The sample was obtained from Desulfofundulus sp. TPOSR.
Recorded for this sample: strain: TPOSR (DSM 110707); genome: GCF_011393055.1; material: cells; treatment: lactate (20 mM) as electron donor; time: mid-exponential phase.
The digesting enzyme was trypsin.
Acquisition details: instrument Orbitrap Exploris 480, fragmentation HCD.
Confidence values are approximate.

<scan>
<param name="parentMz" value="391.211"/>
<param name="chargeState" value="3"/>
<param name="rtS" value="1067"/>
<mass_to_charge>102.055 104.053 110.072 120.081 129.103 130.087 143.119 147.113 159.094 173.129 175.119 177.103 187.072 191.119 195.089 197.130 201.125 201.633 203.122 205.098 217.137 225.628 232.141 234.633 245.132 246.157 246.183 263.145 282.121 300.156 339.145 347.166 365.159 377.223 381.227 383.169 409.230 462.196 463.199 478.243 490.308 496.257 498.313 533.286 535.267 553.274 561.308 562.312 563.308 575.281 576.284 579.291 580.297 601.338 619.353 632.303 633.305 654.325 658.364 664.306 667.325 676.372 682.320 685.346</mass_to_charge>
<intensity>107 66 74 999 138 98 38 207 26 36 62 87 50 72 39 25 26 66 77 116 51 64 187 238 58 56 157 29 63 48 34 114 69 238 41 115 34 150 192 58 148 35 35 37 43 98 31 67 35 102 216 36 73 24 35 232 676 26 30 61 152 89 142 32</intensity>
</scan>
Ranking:
1. TGHTVGEIMVK 99%
Mods: none
Elemental formula: C50H86N14O16S
Protein: CBS domain-containing protein (GFC01_14550, A0A6N7IVI6)
Observed mass: 1170.611 Da
Stretches of unproven order: T1-V5
Fragment annotation: 147.11 (y(1)), 246.18 (y(2)), 377.22 (y(3)), 490.31 (y(4)), 619.35 (y(5)), 676.37 (y(6)), 496.26 (b(5)), 553.27 (b(6)), 682.32 (b(7)), 129.10 (y(1)-H2O), 130.09 (y(1)-NH3), 601.34 (y(5)-H2O), 658.36 (y(6)-H2O), 478.24 (b(5)-H2O), 535.27 (b(6)-H2O), 664.31 (b(7)-H2O), 654.33 (a(7)), 300.16 (int(GEI)), 102.06 (imm. E), 104.05 (imm. M), 110.07 (imm. H)
Probable second peptide in the scan: FGLDDGR (2+, m/z 390.19): 175.12 (y(1)), 205.10 (b(2)), 232.14 (y(2)), 347.17 (y(3)), 462.20 (y(4)), 575.28 (y(5)), 632.30 (y(6))